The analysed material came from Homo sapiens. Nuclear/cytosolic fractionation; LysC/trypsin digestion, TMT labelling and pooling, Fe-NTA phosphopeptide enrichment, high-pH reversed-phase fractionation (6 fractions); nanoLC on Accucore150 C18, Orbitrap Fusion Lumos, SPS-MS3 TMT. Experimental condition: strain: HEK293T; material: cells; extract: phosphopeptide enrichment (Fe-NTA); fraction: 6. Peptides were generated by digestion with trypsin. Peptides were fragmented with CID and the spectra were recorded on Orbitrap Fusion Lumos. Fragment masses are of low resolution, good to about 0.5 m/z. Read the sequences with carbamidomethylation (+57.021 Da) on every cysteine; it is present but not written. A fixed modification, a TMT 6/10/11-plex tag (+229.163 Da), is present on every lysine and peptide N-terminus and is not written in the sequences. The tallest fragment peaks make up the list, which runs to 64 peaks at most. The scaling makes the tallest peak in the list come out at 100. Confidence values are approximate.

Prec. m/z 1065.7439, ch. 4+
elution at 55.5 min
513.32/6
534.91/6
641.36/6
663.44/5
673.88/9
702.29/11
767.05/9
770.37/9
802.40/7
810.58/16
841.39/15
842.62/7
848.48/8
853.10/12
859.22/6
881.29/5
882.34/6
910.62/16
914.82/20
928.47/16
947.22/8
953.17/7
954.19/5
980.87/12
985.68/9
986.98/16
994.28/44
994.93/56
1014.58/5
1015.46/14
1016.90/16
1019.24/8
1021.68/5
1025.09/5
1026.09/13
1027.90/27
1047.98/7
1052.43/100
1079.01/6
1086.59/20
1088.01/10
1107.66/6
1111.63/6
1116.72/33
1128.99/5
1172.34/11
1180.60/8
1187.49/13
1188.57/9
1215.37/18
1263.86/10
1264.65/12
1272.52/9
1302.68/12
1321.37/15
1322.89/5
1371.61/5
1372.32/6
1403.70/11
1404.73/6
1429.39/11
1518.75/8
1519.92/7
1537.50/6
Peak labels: 673.88 (y11(2+)), 767.05 (y13(2+) +SV), 802.40 (y14(2+) +A), 853.10 (y15(2+) +T), 994.93 (y18(2+) +PAD), 663.44 (y18(3+)), 1052.43 (y19(2+) +D), 1116.72 (y20(2+) +E), 1180.60 (y21(2+) +Q), 1263.86 (y22(2+) +S(ph)), 1321.37 (y23(2+) +N), 881.29 (y23(3+)), 1371.61 (y24(2+) +T), 914.82 (y24(3+)), 1429.39 (y25(2+) +D), 953.17 (y25(3+)), 986.98 (y26(3+) +T), 1111.63 (y30(3+)), 513.32 (b3 +SPV), 641.36 (b4 +Q), 770.37 (b5 +E), 841.39 (b6 +A), 928.47 (b7 +S), 1015.46 (b8 +S), 1086.59 (b9 +A), 1187.49 (b10 +T), 1302.68 (b11 +D), 1403.70 (b12 +T), 1518.75 (b13 +D), 985.68 (y18-H2O(2+)), 1215.37 (y22-H3PO4(2+)), 1322.89 (y24-H3PO4(2+)), 1088.01 (b19-H3PO4(2+)), 810.58 (b14(2+) or y22-H3PO4(3+)), 910.62 (y16(2+) or b7-H2O), 1188.57 (b10 iso1), 1404.73 (b12 iso1), 1519.92 (b13 iso1)
Best match: SPVQEASSATDTDTNS(ph)QEDPADTASVSSLSLSTGHTK
Estimated confidence: medium, 75%
Lower-ranked matches: SPVQEASSATDTDT(ph)NSQEDPADTASVSSLSLSTGHTK (very low, 25%)
Positional isomers that this scan does not fully resolve.
Source protein: Protein FAM91A1 (FAM91A1, Q658Y4)
Position in protein: 340-376